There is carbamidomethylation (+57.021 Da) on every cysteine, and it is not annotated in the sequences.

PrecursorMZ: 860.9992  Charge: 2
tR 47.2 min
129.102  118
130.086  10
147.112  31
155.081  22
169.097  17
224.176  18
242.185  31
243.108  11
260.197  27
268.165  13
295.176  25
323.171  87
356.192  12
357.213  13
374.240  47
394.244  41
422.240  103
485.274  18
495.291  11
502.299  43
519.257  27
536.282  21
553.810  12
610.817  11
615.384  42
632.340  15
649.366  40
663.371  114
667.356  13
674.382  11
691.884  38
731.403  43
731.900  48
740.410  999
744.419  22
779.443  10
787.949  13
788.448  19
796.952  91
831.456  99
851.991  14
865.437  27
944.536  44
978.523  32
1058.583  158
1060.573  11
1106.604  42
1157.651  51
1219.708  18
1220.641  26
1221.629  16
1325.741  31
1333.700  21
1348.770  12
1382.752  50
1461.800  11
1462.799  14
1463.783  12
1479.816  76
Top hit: KLPGPAVNLSEIQNIK
Confidence in the match: 99%
Lower-ranked matches: none found
Mods: none | Elemental formula: C77H133N21O23 | Calculated monoisotopic mass: 1719.9883 Da | Matched intensity: 89% | Backbone bonds with an ion: 14 of 15 | Organism: Homo sapiens | Order not shown by the fragments: P5-A6
Ion assignments: 740.410 y14^2, 1058.583 y9, 129.102 y1-H2O, 663.371 y12^2, 422.240 PGPAV internal, 831.456 y7, 796.952 y15^2, 323.171 PGPA internal, 1479.816 y14, 1157.651 y10, 1382.752 y13, 731.900 y14-NH3^2, 374.240 y3, 944.536 y8, 502.299 y4, 731.403 b14^2, 1106.604 b11, 615.384 y5, 691.884 y13^2, 242.185 b2, 147.112 y1, 1325.741 y12, 260.197 y2, 744.419 y6, 155.081 PG internal, 536.282 PGPAVN internal, 788.448 y15-NH3^2, 224.176 b2-H2O, 485.274 y4-NH3, 1219.708 b12, 169.097 PA internal, 851.991 precursor-H2O^2, 1462.799 y14-NH3, 787.949 b15^2, 357.213 y3-NH3, 268.165 LPG internal, 553.810 b11^2, 356.192 IQN internal, 243.108 QN internal, 1461.800 b14, 495.291 PAVNL internal, 674.382 b13^2, 779.443 b15-NH3^2, 130.086 y1-NH3

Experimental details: Source organism: Homo sapiens. Cleaved with trypsin. MS/MS fragmentation: HCD.